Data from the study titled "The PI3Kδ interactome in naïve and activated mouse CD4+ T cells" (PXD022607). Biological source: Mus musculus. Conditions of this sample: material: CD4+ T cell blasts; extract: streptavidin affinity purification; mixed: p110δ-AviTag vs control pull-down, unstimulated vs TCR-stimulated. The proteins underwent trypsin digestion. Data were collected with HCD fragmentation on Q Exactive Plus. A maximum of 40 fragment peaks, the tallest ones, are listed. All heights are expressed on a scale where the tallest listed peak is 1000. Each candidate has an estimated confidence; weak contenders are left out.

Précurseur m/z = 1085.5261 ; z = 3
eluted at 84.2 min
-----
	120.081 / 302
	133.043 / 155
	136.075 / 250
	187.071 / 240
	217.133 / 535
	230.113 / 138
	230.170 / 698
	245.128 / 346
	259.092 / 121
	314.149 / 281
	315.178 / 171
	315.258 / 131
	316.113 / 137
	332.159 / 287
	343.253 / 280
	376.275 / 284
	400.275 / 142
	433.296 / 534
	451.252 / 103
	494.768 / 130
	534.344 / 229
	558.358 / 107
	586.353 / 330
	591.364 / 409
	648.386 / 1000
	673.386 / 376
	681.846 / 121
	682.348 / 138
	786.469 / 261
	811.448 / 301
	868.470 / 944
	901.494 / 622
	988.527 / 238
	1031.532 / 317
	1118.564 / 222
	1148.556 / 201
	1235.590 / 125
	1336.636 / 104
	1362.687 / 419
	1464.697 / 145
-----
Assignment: (tmt)-IGWSLDSC(cam)STQLGEEPFSYGYGGTGK(tmt) (99%)
Elemental formula: C139[13C]8H218N32[15N]2O47S
Precursor error: -2.4 ppm
Intensity explained: 97%
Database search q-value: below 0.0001
Source protein: Heterogeneous nuclear ribonucleoprotein U-like protein 1 (Hnrnpul1, Q8VDM6)
Protein positions: 285-310
Taxon: Mus musculus
Peak labels: y(1) at 376.275, y(2) at 433.296, y(3) at 534.344, y(4) at 591.364, y(5) at 648.386, y(6) at 811.448, y(7) at 868.470, y(8) at 1031.532, y(9) at 1118.564, y(11) at 1362.687, y(11)^2+ at 681.846, b(1) at 343.253, b(2) at 400.275, b(3) at 586.353, b(4) at 673.386, b(5) at 786.469, b(6) at 901.494, b(7) at 988.527, b(8) at 1148.556, b(9) at 1235.590, b(10) at 1336.636, b(11) at 1464.697, a(1) at 315.258, a(3) at 558.358, GE internal at 187.071, PF-CO internal at 217.133, TQ internal at 230.113, PF internal at 245.128, EE internal at 259.092, PFS-H2O internal at 314.149, GEE internal at 316.113, PFS internal at 332.159, Imm-F at 120.081, Imm-C(cam) at 133.043, Imm-Y at 136.075, tag ion at 230.170, y(11)^2+ iso1 at 682.348